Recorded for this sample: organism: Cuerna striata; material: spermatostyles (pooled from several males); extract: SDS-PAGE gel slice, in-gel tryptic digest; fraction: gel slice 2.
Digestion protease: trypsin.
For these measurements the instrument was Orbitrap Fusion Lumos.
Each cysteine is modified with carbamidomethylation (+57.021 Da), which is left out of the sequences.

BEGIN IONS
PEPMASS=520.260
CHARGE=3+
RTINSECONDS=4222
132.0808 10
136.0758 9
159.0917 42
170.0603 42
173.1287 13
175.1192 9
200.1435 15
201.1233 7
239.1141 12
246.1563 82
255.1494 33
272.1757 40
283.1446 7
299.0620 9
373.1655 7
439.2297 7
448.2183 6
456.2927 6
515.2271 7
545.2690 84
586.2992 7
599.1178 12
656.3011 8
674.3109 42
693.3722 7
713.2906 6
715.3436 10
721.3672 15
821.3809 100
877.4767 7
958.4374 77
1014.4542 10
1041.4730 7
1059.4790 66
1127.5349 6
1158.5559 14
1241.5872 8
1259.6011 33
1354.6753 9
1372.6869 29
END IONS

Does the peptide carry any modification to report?
No.

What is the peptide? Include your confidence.
WLTVTHFEPSDAR (prob. 99%)

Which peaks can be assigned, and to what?
y(7) 821.3809; y(5) 545.2690; y(2) 246.1563; y(8) 958.4374; y(9) 1059.4790; Imm-W 159.0917; y(6) 674.3109; a(2) 272.1757; y(11) 1259.6011; y(12) 1372.6869; y(10) 1158.5559; internal TV-CO 173.1287; internal TH 239.1141; y(12)-H2O 1354.6753; y(1) 175.1192; y(11)-H2O 1241.5872; y(6)-H2O 656.3011; internal THFE 515.2271; y(9)-H2O 1041.4730; internal TVTH 439.2297; internal TV 201.1233; y(4) 448.2183

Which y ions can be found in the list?
y1, y2, y4, y5, y6, y7, y8, y9, y10, y11 and y12.